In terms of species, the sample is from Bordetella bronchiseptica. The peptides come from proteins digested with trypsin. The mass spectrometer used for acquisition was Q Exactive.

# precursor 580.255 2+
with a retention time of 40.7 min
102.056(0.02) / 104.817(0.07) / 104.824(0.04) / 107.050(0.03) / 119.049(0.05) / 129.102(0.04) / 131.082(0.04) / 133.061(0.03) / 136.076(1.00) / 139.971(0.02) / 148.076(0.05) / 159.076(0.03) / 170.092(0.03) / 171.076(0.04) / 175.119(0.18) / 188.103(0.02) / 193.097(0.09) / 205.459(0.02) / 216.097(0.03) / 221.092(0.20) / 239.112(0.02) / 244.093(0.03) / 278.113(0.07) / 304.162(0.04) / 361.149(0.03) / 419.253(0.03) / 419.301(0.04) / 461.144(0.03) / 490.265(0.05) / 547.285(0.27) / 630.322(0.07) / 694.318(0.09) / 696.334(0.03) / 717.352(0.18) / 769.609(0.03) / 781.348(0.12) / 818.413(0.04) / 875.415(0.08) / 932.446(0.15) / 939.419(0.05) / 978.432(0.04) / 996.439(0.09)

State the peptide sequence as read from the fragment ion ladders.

The 2+ precursor at m/z 580.255 corresponds to a neutral mass of 1158.495 Da.

y ions, from the C-terminus, starting at water plus a proton (19.018):
y1 175.119: +156.101 = R
y2 304.162: +129.043 = E
y4 490.265: +186.103 = a gap consistent with S + V
y5 547.285: +57.020 = G
y6 694.318: +147.033 = M(+15.99)
y7 781.348: +87.030 = S
y9 939.419: +158.071 = a gap consistent with A + S, or G + T
y10 996.439: +57.020 = G
Last y -> MH+ (whole peptide): 163.06 = Y

From a start of one proton (1.007), the b ions read from the N-terminal end:
b2 221.092: +220.085 = a gap consistent with G + Y
b3 278.113: +57.021 = G

Across the two ladders, b 278.113 to the complement of y 781.348: 101.05 = T

The steps fix YGGTSM[Oxidation]G[gap 186.103]ER, where a mass stands for residues that they leave open.

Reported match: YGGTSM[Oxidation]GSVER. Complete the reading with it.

Gap 186.103 -> SV (186.100)
Total: 1158.498 Da calculated, 1158.495 Da from the precursor.

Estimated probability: 99%
Fragment matches: 102.056 = imm(E), 131.082 = int GT-CO, 136.076 = imm(Y), 159.076 = int GT, 175.119 = y1, 193.097 = a2, 216.097 = int GGT, 221.092 = b2, 278.113 = b3, 304.162 = y2, 361.149 = b4-H2O, 490.265 = y4, 547.285 = y5, 630.322 = y6-CH4SO, 694.318 = y6, 717.352 = y7-CH4SO, 781.348 = y7, 875.415 = y9-CH4SO, 932.446 = y10-CH4SO, 939.419 = y9, 978.432 = y10-H2O, 996.439 = y10